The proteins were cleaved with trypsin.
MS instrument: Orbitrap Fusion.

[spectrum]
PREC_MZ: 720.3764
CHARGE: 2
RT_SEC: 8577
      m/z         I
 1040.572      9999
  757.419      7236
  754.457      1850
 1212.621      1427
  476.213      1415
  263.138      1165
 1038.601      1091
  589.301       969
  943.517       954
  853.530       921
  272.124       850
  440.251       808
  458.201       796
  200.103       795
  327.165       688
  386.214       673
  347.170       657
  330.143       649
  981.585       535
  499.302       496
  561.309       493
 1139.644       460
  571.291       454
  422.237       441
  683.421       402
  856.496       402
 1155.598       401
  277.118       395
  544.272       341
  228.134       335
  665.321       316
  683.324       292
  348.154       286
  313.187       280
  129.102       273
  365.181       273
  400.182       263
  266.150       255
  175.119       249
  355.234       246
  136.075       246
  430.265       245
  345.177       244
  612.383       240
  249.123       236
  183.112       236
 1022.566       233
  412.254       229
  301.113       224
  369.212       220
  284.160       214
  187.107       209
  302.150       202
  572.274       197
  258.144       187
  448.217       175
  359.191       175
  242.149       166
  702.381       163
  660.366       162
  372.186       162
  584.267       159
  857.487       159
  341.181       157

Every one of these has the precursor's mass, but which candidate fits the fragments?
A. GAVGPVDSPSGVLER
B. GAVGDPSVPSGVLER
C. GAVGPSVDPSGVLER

GAVGDPSVPSGVLER, option B.

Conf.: 0.99
Annotation:
y1 175.119
y6 660.366
y7 757.419
y9 943.517
y10 1040.572
y11 1155.598
y12 1212.621
b3 228.134
b5 400.182
b7 584.267
y10-H2O 1022.566
b8-H2O 665.321
a5 372.186
internal SV 187.107
internal PSV-H2O 266.150
internal VGD 272.124
internal PSV 284.160
internal VPSG 341.181